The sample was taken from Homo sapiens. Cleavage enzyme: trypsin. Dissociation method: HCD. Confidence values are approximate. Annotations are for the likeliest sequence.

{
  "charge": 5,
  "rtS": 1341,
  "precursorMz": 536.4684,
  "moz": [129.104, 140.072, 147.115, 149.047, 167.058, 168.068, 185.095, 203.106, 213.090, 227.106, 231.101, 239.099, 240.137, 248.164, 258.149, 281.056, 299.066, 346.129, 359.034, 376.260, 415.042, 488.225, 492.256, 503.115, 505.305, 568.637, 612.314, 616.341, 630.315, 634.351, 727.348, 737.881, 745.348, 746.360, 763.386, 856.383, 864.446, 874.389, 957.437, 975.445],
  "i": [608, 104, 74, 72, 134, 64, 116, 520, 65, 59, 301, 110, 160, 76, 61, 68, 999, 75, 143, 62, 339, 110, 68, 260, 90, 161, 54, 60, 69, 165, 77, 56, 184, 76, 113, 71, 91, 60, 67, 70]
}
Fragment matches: y1-H2O+ 129.104; a2+ 203.106; b2+ 231.101; y5+ 634.351; y14+++ 568.637; b8++ 488.225; y7+ 864.446; y4+ 505.305; y6-NH3+ 746.360; y2+ 248.164; b3+ 346.129; y1+ 147.115; b8+ 975.445; b8-H2O+ 957.437; b2-H2O+ 213.090; y3+ 376.260; y5-H2O+ 616.341
Call: TEDEKEKDPEEKKEVTEEEKTK
Confidence in the match: 90%
Calculated monoisotopic mass: 2677.2818 Da; Matched intensity: 44%; Organism: Homo sapiens; Measured neutral mass: 2677.306 Da; Order not shown by the fragments: T1-E2, E4-D8, P9-V15, T16-E17